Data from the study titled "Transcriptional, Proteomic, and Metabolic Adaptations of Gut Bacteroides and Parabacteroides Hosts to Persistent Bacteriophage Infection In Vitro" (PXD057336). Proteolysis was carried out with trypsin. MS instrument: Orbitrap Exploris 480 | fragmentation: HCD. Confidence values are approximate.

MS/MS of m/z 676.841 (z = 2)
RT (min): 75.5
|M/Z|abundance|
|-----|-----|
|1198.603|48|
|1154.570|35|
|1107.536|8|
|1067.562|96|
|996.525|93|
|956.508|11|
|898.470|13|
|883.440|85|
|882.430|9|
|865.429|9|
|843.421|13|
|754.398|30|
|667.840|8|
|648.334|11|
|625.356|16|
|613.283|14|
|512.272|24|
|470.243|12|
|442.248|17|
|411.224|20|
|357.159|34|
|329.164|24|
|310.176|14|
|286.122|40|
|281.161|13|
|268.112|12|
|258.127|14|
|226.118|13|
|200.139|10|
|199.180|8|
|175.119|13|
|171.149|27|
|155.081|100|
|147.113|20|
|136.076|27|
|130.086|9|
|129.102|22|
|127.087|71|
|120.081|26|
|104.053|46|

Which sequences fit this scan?
GPMALEELTTYK (prob. 99%)

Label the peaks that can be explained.
mz,ion
104.053,Imm-M
127.087,a2
129.102,y1-H2O
130.086,y1-NH3
136.076,Imm-Y
147.113,y1
155.081,b2
258.127,a3
268.112,b3-H2O
286.122,b3
310.176,y2
329.164,a4
357.159,b4
411.224,y3
442.248,a5
470.243,b5
512.272,y4
625.356,y5
648.334,y11 2+
667.840,precursor-H2O 2+
754.398,y6
865.429,y7-H2O
883.440,y7
996.525,y8
1067.562,y9
1198.603,y10